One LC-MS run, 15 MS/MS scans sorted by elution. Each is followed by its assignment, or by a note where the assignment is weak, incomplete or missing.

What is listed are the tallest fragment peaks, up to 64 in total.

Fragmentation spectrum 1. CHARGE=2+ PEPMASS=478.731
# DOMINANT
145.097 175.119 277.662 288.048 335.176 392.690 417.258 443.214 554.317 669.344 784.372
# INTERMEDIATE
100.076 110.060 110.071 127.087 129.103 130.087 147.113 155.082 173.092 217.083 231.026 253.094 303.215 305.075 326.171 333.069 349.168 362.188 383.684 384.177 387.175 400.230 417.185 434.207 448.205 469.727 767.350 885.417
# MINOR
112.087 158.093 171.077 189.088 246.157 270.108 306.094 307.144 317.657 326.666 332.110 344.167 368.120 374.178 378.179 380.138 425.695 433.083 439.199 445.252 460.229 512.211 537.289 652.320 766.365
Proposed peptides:
1) ATDDHNKR: very strong
Cleavages seen: 7 of 7 | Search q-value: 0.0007
Fragment ions: y6 (784.37); y1 (175.12); y4 (554.32); y7++ (443.21); a2 (145.10); y3 (417.26); y4++ (277.66); y5 (669.34); y6++ (392.69); y5++ (335.18); imm H (110.07); b2 (173.09); y7-H2O++ (434.21); b2-H2O (155.08); y7 (885.42); y2 (303.22); y6-NH3++ (384.18); y6-NH3 (767.35); y6-H2O++ (383.68); y3-NH3 (400.23); y5-H2O++ (326.17); prec-H2O++ (469.73); internal DH (253.09); internal TD (217.08); internal TD-CO (189.09); y1-NH3 (158.09); y4-NH3 (537.29); b3-H2O (270.11); imm R-NH3 (112.09); y6-H2O (766.37); internal DDH (368.12); internal TDD (332.11); y5-NH3 (652.32); y5-NH3++ (326.67)

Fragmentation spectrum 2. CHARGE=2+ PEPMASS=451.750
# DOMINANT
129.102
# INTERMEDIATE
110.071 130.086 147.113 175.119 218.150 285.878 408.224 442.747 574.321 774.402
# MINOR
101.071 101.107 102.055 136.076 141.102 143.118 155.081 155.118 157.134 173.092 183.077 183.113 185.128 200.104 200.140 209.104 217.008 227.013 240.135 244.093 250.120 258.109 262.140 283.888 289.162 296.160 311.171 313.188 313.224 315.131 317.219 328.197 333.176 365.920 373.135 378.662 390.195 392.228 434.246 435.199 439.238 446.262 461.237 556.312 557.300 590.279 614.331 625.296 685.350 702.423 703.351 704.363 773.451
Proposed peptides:
1) KAIEQDAK: very strong
Cleavages seen: 7 of 7 | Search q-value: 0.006
Fragment ions: y1-H2O (129.10); y1 (147.11); y1-NH3 (130.09); y2 (218.15); y7 (774.40); prec-H2O++ (442.75); y4 (461.24); b2 (200.14); imm E (102.06); internal QDA (315.13); y5 (590.28); b2-NH3 (183.11); a1 (101.11); imm Q (101.07); b6 (685.35); y3 (333.18); b3 (313.22); internal EQD (373.14)

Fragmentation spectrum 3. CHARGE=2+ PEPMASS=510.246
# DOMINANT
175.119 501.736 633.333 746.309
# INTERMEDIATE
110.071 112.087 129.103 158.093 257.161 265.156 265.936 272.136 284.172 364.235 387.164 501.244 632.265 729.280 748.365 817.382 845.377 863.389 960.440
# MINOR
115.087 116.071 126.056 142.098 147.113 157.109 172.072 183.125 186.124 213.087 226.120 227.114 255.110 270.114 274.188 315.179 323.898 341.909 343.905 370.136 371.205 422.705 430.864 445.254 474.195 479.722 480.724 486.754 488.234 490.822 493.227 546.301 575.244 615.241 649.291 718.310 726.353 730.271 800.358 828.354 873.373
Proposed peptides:
1) RDDSTGNVR: very strong
Cleavages seen: 8 of 8 | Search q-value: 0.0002
Fragment ions: prec-NH3++ (501.74); y1 (175.12); b7 (746.31); y6 (633.33); y8 (863.39); b3 (387.16); a8 (817.38); b6 (632.27); y7 (748.37); y1-NH3 (158.09); imm R-NH3 (112.09); b7-NH3 (729.28); b2 (272.14); b8 (845.38); y2-NH3 (257.16); prec-H2O++ (501.24); b5 (575.24); a7 (718.31); y1-H2O (157.11); y5 (546.30); b3-NH3 (370.14); b4 (474.20); b2-NH3 (255.11); y4 (445.25); y3-NH3 (371.21); internal GN (172.07); y2 (274.19); b8-NH3 (828.35); b6-NH3 (615.24)

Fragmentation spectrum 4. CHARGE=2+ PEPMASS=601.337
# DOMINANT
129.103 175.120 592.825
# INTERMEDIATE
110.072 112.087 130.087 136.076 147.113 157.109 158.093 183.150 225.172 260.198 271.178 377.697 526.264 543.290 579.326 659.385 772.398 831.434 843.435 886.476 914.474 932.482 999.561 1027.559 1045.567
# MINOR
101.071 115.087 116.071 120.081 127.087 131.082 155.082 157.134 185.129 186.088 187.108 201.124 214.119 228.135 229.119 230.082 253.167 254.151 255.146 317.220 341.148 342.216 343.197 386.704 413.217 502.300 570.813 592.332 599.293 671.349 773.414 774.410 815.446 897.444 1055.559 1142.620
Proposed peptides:
1) RLTGDQTAALR: very strong
Cleavages seen: 10 of 10 | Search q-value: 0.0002
Fragment ions: y1 (175.12); prec-NH3++ (592.83); b5 (543.29); y6 (659.39); y9 (932.48); b9 (914.47); y10 (1045.57); a10 (999.56); y1-NH3 (158.09); y2-NH3 (271.18); imm R-NH3 (112.09); b8 (843.44); y1-H2O (157.11); b10 (1027.56); y8 (831.43); b5-NH3 (526.26); b7 (772.40); a9 (886.48); b7-H2O++ (377.70); b6 (671.35); internal AL (185.13); imm Q (101.07); b8-H2O++ (413.22); prec-H2O++ (592.33); y7 (774.41); b2-NH3 (253.17); y3-NH3 (342.22); internal AL-CO (157.13); b7++ (386.70); b9-NH3 (897.44)

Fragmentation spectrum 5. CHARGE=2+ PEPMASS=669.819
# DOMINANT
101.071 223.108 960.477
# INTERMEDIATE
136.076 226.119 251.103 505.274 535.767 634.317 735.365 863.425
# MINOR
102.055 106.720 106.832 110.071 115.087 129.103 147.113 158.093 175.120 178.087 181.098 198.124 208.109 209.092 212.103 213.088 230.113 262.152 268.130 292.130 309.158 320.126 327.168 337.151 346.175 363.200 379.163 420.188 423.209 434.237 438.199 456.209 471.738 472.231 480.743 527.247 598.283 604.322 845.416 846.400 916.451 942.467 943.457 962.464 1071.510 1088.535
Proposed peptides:
1) SYQPQTEAATSR: very strong
Cleavages seen: 10 of 11 | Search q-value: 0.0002
Fragment ions: y9 (960.48); a2 (223.11); imm Q (101.07); y7 (735.37); y5 (505.27); b2 (251.10); y8 (863.43); y10-H2O++ (535.77); internal QP (226.12); y6 (634.32); imm Y (136.08); y9++ (480.74); y10-NH3 (1071.51); y8-NH3 (846.40); y4 (434.24); y1 (175.12); y10 (1088.54); y9-NH3 (943.46); b3 (379.16); internal YQ (292.13); internal QP-CO (198.12); internal PQT (327.17); y3 (363.20); y9-H2O (942.47); y9-NH3++ (472.23); y8-H2O++ (423.21); internal PQTE (456.21); y2 (262.15); internal PQTEA (527.25); y9-H2O++ (471.74); y8-H2O (845.42); y3-NH3 (346.18); internal PQTEAA (598.28); internal QT-H2O (212.10); internal PQT-H2O (309.16); imm E (102.06); y1-NH3 (158.09); internal QT (230.11)

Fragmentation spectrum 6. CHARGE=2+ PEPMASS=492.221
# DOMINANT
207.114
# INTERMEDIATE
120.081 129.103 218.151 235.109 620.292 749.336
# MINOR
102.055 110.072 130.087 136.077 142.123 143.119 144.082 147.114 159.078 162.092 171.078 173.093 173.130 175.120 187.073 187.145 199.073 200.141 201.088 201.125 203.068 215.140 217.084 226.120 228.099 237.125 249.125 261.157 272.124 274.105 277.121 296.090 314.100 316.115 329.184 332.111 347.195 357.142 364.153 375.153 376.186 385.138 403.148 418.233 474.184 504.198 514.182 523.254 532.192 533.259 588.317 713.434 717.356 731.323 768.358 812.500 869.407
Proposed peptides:
1) SFESDAEAK: very strong
Cleavages seen: 7 of 8 | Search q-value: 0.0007
Fragment ions: a2 (207.11); imm F (120.08); y7 (749.34); y2 (218.15); y6 (620.29); y1-H2O (129.10); b2 (235.11); y1 (147.11); internal ESDA (403.15); y4 (418.23); internal ESD-H2O (314.10); y7-H2O (731.32); y3-H2O (329.18); imm E (102.06); internal AE (201.09); internal FE-CO (249.13); y1-NH3 (130.09); internal ESD (332.11); y3 (347.20); internal SDA (274.11); y5 (533.26); internal DAE (316.12); y2-H2O (200.14); internal DA (187.07); internal SD (203.07); internal FE (277.12); internal AE-CO (173.09); y2-NH3 (201.13); internal DA-CO (159.08); internal ES-H2O (199.07); internal AEA (272.12); internal ES (217.08); b3 (364.15)

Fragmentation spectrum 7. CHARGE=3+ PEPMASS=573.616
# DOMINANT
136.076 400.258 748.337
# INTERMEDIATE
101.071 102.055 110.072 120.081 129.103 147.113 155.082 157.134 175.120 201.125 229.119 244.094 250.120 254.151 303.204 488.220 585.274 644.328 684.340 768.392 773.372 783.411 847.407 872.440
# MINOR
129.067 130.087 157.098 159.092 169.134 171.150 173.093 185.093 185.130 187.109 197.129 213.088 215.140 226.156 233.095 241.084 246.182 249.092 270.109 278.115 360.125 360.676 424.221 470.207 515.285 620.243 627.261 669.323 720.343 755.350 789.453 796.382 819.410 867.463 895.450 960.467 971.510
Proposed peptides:
1) KPM(ox)DPYVVEEDPGVK: very strong
Cleavages seen: 12 of 14 | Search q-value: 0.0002
Fragment ions: y4 (400.26); imm Y (136.08); b6 (748.34); y7 (773.37); y1-H2O (129.10); b4 (488.22); b7 (847.41); y8 (872.44); y1 (147.11); b5 (585.27); b6-CH4SO (684.34); b7-CH4SO (783.41); internal VE-CO (201.13); imm E (102.06); internal PGV (254.15); internal PG (155.08); y6 (644.33); y3 (303.20); internal VE (229.12); a6 (720.34); y2 (246.18); b2 (226.16); y1-NH3 (130.09); y5 (515.29); internal PM(ox)D (360.13); a7 (819.41); internal PM(ox)DPY (620.24); b4-CH4SO (424.22); y9 (971.51); b4-H2O (470.21); internal DPG (270.11); internal GV (157.10); internal DP (213.09); internal DP-CO (185.09)

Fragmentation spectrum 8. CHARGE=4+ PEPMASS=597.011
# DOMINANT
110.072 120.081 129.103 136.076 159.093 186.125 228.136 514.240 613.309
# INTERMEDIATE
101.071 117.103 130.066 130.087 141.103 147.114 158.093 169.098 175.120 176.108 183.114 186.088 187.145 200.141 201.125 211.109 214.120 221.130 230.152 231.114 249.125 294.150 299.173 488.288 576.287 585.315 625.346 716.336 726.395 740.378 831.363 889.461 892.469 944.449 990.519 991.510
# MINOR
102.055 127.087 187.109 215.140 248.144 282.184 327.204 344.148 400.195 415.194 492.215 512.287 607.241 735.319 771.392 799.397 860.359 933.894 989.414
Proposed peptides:
1) INVQFNNGEHGFDNKDM(ox)DM(ox)K: weak
Fragment ions: imm F (120.08); b2 (228.14); y1-H2O (129.10); imm H (110.07); y1 (147.11); y2 (294.15); b2-NH3 (211.11); a2 (200.14); y1-NH3 (130.09); imm Q (101.07); y2-CH4SO (230.15); y5-CH4SO (607.24); b3 (327.20); imm E (102.06); y4-CH4SO (492.22)

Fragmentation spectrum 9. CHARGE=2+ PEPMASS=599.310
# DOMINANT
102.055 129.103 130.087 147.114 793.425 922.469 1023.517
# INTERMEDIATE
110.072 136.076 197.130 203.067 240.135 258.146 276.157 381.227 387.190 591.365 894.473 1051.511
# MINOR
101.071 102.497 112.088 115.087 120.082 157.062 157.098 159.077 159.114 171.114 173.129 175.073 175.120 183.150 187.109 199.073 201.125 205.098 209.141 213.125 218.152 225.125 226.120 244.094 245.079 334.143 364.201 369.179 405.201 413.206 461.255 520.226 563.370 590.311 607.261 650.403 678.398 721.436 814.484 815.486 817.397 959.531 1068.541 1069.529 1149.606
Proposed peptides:
1) (pyro)-QIRPLSDEEK: very strong
Cleavages seen: 7 of 9 | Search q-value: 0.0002
Fragment ions: b7 (793.43); y1-H2O (129.10); y1 (147.11); b8 (922.47); y1-NH3 (130.09); imm E (102.06); a9 (1023.52); y2-H2O (258.15); b9 (1051.51); a8 (894.47); y2 (276.16); b3 (381.23); y3-H2O (387.19); b5 (591.37); internal SD (203.07); a2 (197.13); b6 (678.40); y7 (817.40); prec-H2O++ (590.31); y3 (405.20); a5 (563.37); internal PLSD (413.21); y5 (607.26); imm Q (101.07); internal SD-CO (175.07); a6 (650.40); imm R-NH3 (112.09); internal DE (245.08); b4-NH3 (461.26); internal LS (201.13); b2 (225.13); internal LS-CO (173.13); b3-NH3 (364.20); y4 (520.23)

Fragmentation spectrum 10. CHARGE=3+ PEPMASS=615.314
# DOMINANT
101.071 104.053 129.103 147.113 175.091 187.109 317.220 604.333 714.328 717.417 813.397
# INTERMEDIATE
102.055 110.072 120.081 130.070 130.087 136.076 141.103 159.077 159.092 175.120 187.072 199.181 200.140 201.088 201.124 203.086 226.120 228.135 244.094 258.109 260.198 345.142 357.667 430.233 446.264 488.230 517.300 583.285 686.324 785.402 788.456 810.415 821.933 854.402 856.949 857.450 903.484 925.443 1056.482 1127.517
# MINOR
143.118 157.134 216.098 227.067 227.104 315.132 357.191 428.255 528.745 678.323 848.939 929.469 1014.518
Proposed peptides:
1) MAERPEVQDALSAEGLK: very strong
Cleavages seen: 14 of 16 | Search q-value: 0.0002
Fragment ions: imm M (104.05); b6 (714.33); y6 (604.33); y1 (147.11); y3 (317.22); y1-H2O (129.10); a2 (175.09); b7 (813.40); y7 (717.42); imm Q (101.07); b9 (1056.48); y9 (903.48); y1-NH3 (130.09); y4 (446.26); b2 (203.09); internal QD (244.09); y16++ M+1 (857.45); y5 (517.30); internal SAEG (345.14); a7 (785.40); internal VQ (228.14); internal SA (159.08); y8 (788.46); y2 (260.20); y16++ (856.95); internal DA (187.07); b4 (488.23); b6++ (357.67); imm E (102.06); internal LS (201.12); b10 (1127.52); internal AEG (258.11); internal AE (201.09); internal VQ-CO (200.14); internal AER (357.19); internal PE (227.10); internal QD-CO (216.10); b9++ (528.75); y4-H2O (428.26); y10-NH3 (1014.52); internal QDA (315.13)

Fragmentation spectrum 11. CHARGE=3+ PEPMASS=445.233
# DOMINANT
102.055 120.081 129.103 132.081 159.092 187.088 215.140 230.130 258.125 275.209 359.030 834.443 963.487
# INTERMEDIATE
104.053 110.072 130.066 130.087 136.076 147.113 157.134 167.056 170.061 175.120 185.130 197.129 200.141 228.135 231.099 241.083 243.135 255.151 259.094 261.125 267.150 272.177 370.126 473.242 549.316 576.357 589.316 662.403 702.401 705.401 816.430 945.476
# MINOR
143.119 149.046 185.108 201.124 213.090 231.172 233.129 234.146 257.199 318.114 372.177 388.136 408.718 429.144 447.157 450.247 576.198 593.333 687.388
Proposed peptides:
1) AWLEEEMGIKK: very strong
Cleavages seen: 7 of 10 | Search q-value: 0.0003
Fragment ions: y1-H2O (129.10); a2 (230.13); imm W (159.09); b2 (258.13); y2 (275.21); y7 (834.44); y8 (963.49); imm E (102.06); y1 (147.11); y5 (576.36); y6 (705.40); imm M (104.05); y1-NH3 (130.09); y8-H2O++ (473.24); y8-H2O (945.48); internal EEE-H2O (370.13); y7-H2O (816.43); y2-H2O (257.20); internal EEMG (447.16); y7-H2O++ (408.72); y6-H2O (687.39); internal EMG (318.11); internal EEE (388.14); internal LEE (372.18)

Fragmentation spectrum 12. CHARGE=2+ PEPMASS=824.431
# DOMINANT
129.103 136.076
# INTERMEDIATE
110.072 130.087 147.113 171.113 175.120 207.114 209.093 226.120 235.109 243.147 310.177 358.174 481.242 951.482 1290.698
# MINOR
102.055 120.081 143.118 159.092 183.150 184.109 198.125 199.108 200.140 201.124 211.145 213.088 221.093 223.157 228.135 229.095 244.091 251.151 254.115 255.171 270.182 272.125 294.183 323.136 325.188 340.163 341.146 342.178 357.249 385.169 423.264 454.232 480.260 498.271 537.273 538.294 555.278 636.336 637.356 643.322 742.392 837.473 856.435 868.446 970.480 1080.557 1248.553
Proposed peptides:
1) NKDPLNETVVDLYK: very strong
Cleavages seen: 9 of 13 | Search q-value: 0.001
Fragment ions: imm Y (136.08); y1-H2O (129.10); b3 (358.17); y1 (147.11); b2-NH3 (226.12); y2 (310.18); y11 (1290.70); b2 (243.15); y1-NH3 (130.09); b3-NH3 (341.15); y9 (1080.56); y5 (637.36); y4 (538.29); internal PLN (325.19); y3 (423.26); b3-H2O (340.16); internal PLNE (454.23); imm E (102.06); internal PLNET (555.28); y7 (837.47)

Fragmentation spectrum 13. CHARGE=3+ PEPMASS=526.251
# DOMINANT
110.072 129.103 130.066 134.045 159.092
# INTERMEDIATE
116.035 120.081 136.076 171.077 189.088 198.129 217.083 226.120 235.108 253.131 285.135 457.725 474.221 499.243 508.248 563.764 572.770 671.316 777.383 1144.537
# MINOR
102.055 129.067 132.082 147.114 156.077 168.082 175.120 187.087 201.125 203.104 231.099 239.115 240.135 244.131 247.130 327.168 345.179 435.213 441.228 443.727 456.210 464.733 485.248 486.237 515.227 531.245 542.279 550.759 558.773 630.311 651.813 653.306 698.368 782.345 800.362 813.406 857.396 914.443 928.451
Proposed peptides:
1) TDKEGVFHTEWLD: very strong
Cleavages seen: 11 of 12 | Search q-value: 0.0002
Fragment ions: y1 (134.05); imm W (159.09); imm H (110.07); imm F (120.08); b10++ (572.77); b9-H2O++ (499.24); y1-H2O (116.04); b9++ (508.25); a2 (189.09); b8++ (457.73); b2 (217.08); b10-H2O++ (563.76); b4 (474.22); b7 (777.38); b10 (1144.54); internal FH (285.14); internal DK (244.13); b8 (914.44); y2 (247.13); y6 (800.36); internal TE (231.10); internal HT (239.12); b3 (345.18); b6 (630.31); y6-H2O (782.35); b4-H2O (456.21); imm E (102.06); internal GVFH (441.23); b3-H2O (327.17); b5 (531.25); internal TE-CO (203.10); internal FHTE (515.23)

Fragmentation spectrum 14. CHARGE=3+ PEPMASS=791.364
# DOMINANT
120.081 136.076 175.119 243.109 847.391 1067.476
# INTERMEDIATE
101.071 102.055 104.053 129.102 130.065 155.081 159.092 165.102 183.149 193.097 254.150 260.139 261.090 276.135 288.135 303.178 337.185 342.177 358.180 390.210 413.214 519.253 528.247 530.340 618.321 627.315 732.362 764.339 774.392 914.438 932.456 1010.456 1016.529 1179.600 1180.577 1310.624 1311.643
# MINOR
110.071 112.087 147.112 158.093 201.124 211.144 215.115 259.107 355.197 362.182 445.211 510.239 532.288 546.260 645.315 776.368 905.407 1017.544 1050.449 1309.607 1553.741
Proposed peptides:
1) WTPIM(ox)STVMEIGYDNVESQR: strong
Cleavages seen: 12 of 19 | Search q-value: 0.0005
Fragment ions: imm Y (136.08); y9 (1067.48); y1 (175.12); y7 (847.39); imm W (159.09); y6 (732.36); y4 (519.25); imm M (104.05); y8 (1010.46); y3 (390.21); internal PIM(ox) (358.18); imm E (102.06); b2 (288.14); a2 (260.14); y2 (303.18); y5 (618.32); internal ME (261.09); imm Q (101.07); internal PI-CO (183.15); b8-H2O (914.44); b8 (932.46); y11 (1309.61); internal TV (201.12); y1-NH3 (158.09); internal PI (211.14); imm R-NH3 (112.09); internal PIM(ox)S (445.21); y9-NH3 (1050.45); internal PIM(ox)ST (546.26)

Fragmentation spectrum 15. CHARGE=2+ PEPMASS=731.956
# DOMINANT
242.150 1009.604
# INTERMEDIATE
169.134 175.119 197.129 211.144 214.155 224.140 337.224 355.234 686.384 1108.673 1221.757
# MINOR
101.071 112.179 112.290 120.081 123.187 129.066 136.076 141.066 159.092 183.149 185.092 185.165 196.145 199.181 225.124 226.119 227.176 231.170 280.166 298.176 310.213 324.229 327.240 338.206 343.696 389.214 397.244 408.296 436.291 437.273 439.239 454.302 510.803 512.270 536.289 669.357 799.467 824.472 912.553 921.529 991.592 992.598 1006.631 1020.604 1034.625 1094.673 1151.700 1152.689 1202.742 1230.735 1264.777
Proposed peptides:
1) QLIVPLIPSIVDR: very strong
Cleavages seen: 8 of 12 | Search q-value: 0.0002
Fragment ions: y9 (1009.60); b2 (242.15); a2 (214.16); b3 (355.23); y6 (686.38); internal VP (197.13); y10 (1108.67); internal VP-CO (169.13); b2-H2O (224.14); y1 (175.12); internal PL (211.14); y11 (1221.76); b3-H2O (337.22); internal PL-CO (183.15); internal IVP (310.21); y6-NH3 (669.36); b3-NH3 (338.21); y7 (799.47); y8 (912.55); internal IPS (298.18); b4-H2O (436.29); internal PLI (324.23); a1 (101.07); b2-NH3 (225.12); internal PSIV (397.24); y9-H2O (991.59); internal PSIVD (512.27); a3 (327.24); internal LI (227.18); internal IPS-H2O (280.17); b4 (454.30); internal LI-CO (199.18); internal PS (185.09); y6++ (343.70); y3 (389.21); b4-NH3 (437.27)

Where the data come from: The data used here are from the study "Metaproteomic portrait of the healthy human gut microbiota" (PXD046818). Recorded for this sample: organism: human gut metagenome; material: feces; clinical group: healthy. Protease used: trypsin. Instrument: orbitrap (fragmentation by HCD).